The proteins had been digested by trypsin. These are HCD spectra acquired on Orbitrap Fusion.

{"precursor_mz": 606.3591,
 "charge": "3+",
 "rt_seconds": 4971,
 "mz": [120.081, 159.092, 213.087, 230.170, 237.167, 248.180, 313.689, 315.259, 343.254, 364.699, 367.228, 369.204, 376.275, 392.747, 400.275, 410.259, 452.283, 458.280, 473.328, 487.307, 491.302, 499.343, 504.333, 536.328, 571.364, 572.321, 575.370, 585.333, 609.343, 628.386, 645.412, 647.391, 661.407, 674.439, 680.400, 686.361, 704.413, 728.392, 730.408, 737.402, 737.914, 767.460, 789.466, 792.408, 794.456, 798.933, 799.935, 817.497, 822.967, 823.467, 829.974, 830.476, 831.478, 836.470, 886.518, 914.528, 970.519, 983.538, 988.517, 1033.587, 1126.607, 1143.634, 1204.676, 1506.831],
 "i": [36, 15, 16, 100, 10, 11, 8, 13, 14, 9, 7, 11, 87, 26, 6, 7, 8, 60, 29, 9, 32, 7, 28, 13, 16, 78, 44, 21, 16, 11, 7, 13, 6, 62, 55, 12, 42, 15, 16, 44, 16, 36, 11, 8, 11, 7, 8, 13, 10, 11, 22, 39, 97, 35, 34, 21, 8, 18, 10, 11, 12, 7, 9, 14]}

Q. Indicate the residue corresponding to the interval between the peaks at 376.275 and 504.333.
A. Gap 128.058: glutamine (Q), residue mass 128.059.

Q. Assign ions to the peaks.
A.
y1	376.275
y2	504.333
y3	575.370
y4	674.439
y5	789.466
y6	886.518
y7	1033.587
y10 2+	680.400
y11 2+	737.914
b1	343.254
b2	458.280
b3	571.364
b4	628.386
b5 2+	392.747
b8	1143.634
b8 2+	572.321
y2-NH3	487.307
b5-NH3	767.460
b6-NH3	914.528
b8-NH3	1126.607
a1	315.259
int(PD)	213.087
imm. F	120.081
whole tag	230.170

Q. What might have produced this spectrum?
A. [TMT6plex]-IDIGRFPDVAQK[TMT6plex]
ID confidence: 99%
Alternative assignments: none

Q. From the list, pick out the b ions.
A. b1, b2, b3, b4, b5 and b8.

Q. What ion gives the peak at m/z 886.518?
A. The signal at m/z 886.518 corresponds to y6, namely the last 6 residues (PDVAQK), charge 1+.

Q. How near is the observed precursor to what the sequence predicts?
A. The theoretical m/z is 606.3610, which gives an error of -3.2 ppm.

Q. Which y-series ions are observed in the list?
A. y1, y2, y3, y4, y5, y6, y7, y10 and y11.